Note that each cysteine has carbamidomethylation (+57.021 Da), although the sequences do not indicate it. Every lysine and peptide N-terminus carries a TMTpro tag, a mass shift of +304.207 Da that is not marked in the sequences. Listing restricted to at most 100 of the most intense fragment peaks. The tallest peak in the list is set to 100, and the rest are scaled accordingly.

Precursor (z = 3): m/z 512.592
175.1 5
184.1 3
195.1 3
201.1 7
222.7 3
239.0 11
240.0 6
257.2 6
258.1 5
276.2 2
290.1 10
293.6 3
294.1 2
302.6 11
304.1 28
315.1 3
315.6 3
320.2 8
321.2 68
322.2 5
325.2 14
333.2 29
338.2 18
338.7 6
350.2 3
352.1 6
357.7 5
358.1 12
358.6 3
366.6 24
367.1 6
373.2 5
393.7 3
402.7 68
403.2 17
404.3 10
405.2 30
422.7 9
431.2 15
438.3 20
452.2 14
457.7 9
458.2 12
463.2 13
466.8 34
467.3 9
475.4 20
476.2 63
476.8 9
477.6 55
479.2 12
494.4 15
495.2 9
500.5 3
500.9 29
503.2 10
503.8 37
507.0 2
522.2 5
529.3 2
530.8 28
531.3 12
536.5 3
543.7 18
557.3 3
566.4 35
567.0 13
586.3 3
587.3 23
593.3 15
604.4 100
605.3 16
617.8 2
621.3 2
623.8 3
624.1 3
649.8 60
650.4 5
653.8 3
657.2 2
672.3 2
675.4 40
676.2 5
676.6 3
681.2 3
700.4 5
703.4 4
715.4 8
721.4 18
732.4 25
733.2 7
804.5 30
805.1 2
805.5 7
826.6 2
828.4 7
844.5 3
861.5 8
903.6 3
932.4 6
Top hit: VAEAEQQADDR
Confidence: confident, 99%
Elemental formula: C56[13C]7H103N17[15N]2O25
Calculated monoisotopic mass: 1534.7548 Da
Explained intensity: 43%
Protein: Antitoxin (KY5_3307, A0A291QA23)
Position in protein: 38-48
Organism: Streptomyces formicae
Order taken from the database: E3-A4
Peak annotations:
604.4  b3 or y5
402.7  b5(2+)
476.2  y4
675.4  b4
566.4  b8(2+)
466.8  y8(2+) or b6(2+)
405.2  y3
804.5  b5
530.8  b7(2+)
732.4  y6
366.6  y6(2+)
587.3  y5-NH3 or b3-NH3
475.4  b2
431.2  y7(2+)
567.0  y10(2+)
302.6  y5(2+)
290.1  y2
457.7  y8-H2O(2+) or b6-H2O(2+)
861.5  y7
733.2  y6 13C
175.1  y1

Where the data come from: The sample comes from Streptomyces formicae. Protein digestion was performed with trypsin. Spectra were acquired by CID fragmentation; the instrument was Orbitrap Eclipse. The fragment scans are low resolution (about ±0.5 m/z).